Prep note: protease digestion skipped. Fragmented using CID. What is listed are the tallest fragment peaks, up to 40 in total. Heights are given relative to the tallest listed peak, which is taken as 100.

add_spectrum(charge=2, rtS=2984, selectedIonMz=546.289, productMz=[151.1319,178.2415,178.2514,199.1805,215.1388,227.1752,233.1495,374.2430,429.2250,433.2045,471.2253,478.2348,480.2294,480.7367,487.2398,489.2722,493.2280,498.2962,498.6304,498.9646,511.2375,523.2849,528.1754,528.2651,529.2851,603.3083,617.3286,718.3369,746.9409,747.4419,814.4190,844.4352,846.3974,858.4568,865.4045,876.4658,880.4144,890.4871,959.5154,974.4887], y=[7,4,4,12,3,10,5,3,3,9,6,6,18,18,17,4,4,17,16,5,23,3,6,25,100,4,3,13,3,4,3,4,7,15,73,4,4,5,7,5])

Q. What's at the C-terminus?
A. Valine [V].

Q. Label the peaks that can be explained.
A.
  603.3083 y(5)
  718.3369 y(6) +D
  865.4045 y(7) +F
  433.2045 y(7)^2+
  227.1752 b(2) +LL
  374.2430 b(3) +F
  489.2722 b(4) +D
  617.3286 b(5) +Q
  846.3974 b(7) +ND
  974.4887 b(8) +K
  199.1805 a(2)

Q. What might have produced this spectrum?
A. LLFDQNDKV
Est. probability: 99%

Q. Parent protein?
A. Cartilage-associated protein (CRTAP, O75718), residues 322 to 330.

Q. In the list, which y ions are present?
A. y5, y6 and y7.

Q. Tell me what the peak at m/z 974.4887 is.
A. What appears at m/z 974.4887 is b(8), namely the first 8 residues (LLFDQNDK), charge 1+.